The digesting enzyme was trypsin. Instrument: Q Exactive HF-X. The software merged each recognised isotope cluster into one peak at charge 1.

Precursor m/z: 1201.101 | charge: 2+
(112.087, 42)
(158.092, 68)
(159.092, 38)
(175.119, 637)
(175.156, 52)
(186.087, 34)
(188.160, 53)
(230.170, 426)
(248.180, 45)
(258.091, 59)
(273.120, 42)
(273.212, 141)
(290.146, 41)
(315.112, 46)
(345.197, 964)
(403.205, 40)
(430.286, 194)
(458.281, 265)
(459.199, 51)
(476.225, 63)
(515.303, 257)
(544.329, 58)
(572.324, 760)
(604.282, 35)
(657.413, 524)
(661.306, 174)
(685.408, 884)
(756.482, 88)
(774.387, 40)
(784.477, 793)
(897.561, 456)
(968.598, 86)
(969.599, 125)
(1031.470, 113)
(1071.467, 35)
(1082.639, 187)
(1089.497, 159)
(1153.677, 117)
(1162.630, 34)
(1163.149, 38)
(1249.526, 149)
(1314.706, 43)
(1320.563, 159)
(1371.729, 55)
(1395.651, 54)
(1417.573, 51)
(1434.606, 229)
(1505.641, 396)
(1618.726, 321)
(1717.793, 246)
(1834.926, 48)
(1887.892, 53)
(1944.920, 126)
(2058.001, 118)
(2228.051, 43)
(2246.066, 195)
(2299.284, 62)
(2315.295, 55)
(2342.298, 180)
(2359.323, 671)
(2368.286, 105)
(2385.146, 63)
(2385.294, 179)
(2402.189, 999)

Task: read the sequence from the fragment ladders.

The precursor's neutral mass is 2400.187 Da, given m/z 1201.101 and charge 2+.

y series | from C-terminus | start H2O + H+ (19.018):
y1 175.119: +156.101 = R
y2 290.146: +115.027 = D
y3 476.225: +186.079 = W
y4 604.282: +128.057 = Q
y5 661.306: +57.024 = G
y6 774.387: +113.081 = L/I
y8 1031.470: +257.083 = a gap, perhaps C(+57.02) + P, or E + Q
Final y -> MH+: 1369.72 = unidentified residues

b series, reading in from the N-terminus, initial value a proton (1.007):
b1 345.197: +344.190 = D with the terminal +229.16
b2 458.281: +113.084 = L/I
b3 515.303: +57.022 = G
b4 572.324: +57.021 = G
b5 685.408: +113.084 = L/I
b6 784.477: +99.069 = V
b7 897.561: +113.084 = L/I
b8 968.598: +71.037 = A
b9 1082.639: +114.041 = N
b10 1153.677: +71.038 = A

Between the cleavages of b 1153.677 and y 1031.470, by the precursor mass: 217.06 = a gap, perhaps C(+57.02) + G

Together the steps give [TMT6plex]-DLGGLVLANA{217.06}{257.083}LGQWDR, with each open stretch written as its mass. Any L could be I.

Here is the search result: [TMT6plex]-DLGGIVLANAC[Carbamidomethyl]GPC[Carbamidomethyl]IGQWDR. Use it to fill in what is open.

Gap 217.06 -> C[Carbamidomethyl]G (217.052)
Gap 257.083 -> PC[Carbamidomethyl] (257.083)
Peptide mass: 2400.188 Da (calculated).

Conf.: 99%
Assigned peaks: [(175.119, "y1"), (290.146, "y2"), (476.225, "y3"), (604.282, "y4"), (661.306, "y5"), (774.387, "y6"), (1031.470, "y8"), (345.197, "b1"), (458.281, "b2"), (515.303, "b3"), (572.324, "b4"), (685.408, "b5"), (784.477, "b6"), (897.561, "b7"), (968.598, "b8"), (1082.639, "b9"), (1153.677, "b10"), (158.092, "y1-NH3"), (273.120, "y2-NH3"), (459.199, "y3-NH3"), (1071.467, "y9-NH3"), (430.286, "a2"), (544.329, "a4"), (657.413, "a5"), (756.482, "a6"), (186.087, "internal AN"), (258.091, "internal PC[Carbamidomethyl]"), (315.112, "internal C[Carbamidomethyl]GP"), (112.087, "imm(R-NH3)"), (159.092, "imm(W)"), (230.170, "whole tag")]